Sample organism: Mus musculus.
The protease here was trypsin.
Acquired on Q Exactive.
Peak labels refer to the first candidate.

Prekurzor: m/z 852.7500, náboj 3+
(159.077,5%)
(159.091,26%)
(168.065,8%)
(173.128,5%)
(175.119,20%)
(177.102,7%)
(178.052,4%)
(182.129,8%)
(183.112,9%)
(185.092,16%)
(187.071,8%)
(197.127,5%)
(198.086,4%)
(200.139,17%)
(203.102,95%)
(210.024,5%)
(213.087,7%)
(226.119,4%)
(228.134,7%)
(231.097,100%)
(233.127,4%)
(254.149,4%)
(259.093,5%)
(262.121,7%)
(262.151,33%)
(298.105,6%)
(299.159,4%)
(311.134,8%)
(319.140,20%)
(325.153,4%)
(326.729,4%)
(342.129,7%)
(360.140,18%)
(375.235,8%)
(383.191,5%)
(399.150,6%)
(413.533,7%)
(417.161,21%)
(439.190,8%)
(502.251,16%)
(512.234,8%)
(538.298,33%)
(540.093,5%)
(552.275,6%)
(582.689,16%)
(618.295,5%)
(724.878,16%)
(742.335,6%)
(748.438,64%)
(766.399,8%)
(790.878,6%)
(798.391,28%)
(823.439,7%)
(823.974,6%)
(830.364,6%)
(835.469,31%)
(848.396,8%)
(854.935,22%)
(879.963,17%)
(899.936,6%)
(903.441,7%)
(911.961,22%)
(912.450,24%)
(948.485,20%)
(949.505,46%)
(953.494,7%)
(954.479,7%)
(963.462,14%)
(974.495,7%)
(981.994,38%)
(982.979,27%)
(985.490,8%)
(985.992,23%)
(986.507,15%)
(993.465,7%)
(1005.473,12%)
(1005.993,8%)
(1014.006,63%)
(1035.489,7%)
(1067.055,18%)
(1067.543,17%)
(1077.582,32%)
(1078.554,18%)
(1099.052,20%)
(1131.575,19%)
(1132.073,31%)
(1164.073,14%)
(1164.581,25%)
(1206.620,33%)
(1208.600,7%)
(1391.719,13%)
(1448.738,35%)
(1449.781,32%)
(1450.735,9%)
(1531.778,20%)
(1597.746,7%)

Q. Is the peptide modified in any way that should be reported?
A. Affirmative: oxidation on M10.

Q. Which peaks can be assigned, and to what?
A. y1 +R = 175.119 | y2 +S = 262.151 | y3 +I = 375.235 | y4 +Y = 538.298 | y6 +PI = 748.438 | y7 +S = 835.469 | y8 +N = 949.505 | y9 +Q = 1077.582 | y10 +E = 1206.620 | y12 +GK = 1391.719 | y13 +G = 1448.738 | y13^2 = 724.878 | y14^2 +M(ox) = 798.391 | y15^2 +I = 854.935 | y16^2 +N = 911.961 | y17^2 +F = 985.490 | y18^2 +G = 1014.006 | y20^2 +GL = 1099.052 | b2 +TE = 231.097 | b3 +E = 360.140 | b4 +G = 417.161 | y14-CH4SO = 1531.778 | y14-CH4SO^2 = 766.399 | y16-CH4SO^2 = 879.963 | y16-NH3^2 = 903.441 | y17-CH4SO^2 = 953.494 | y18-NH3^2 = 1005.473 | y20-CH4SO^2 = 1067.055 | b2-H2O = 213.087 | b3-H2O = 342.129 | b4-H2O = 399.150 | b5-H2O = 512.234 | b8-H2O = 830.364 | a2 = 203.102 | internal EG-CO = 159.077 | internal SP = 185.092 | internal EG = 187.071 | internal NI-CO = 200.139 | internal NI = 228.134 | internal EE = 259.093 | internal GFN = 319.140

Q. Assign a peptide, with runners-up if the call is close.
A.
1. TEEGLGFNIM(ox)GGKEQNSPIYISR [99%]

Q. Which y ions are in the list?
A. y1, y2, y3, y4, y6, y7, y8, y9, y10, y12, y13, y14, y15, y16, y17, y18 and y20.

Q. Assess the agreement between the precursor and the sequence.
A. A theoretical m/z of 852.7515 puts the error at -1.7 ppm.

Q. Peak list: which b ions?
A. b2, b3 and b4.